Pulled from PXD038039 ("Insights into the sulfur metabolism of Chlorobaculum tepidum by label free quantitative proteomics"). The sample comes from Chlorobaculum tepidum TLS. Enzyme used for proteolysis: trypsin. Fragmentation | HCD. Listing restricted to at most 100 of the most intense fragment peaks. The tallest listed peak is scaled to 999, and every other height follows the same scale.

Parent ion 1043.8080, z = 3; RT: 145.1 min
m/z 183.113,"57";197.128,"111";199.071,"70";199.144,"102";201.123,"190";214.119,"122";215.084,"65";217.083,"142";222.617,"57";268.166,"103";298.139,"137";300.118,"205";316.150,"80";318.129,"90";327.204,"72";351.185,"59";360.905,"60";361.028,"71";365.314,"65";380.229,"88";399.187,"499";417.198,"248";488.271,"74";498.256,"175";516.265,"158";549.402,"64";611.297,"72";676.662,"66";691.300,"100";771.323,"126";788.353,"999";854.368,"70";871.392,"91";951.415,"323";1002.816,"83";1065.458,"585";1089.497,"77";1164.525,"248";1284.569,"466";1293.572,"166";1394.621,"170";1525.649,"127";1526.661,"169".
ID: VTDTVPVAGMENTAFAMTEVNYPSGENER
Posterior probability: 0.90
Runners-up: n/a
Chemical formula: C132H205N35O49S2; Calculated mass: 3128.4067 Da; Precursor mass error: -1.4 ppm; Cleavages seen: 12 of 28; Protein match: Maltokinase (treS, Q8KAR7)
What each peak is:
ion	m/z
y_6	691.300
y_7	788.353
y_8	951.415
y_9	1065.458
y_10	1164.525
y_11	1293.572
y_12	1394.621
y_13	1525.649
b_2	201.123
b_3	316.150
b_4	417.198
b_5	516.265
y_7-NH3	771.323
b_2-H2O	183.113
b_3-H2O	298.139
b_4-H2O	399.187
b_5-H2O	498.256
a_5	488.271
internal VP	197.128
internal TD-H2O	199.071
internal VN	214.119
internal TD	217.083
internal PVA	268.166
internal TDT-H2O	300.118
internal TDT	318.129
y_13 13C	1526.661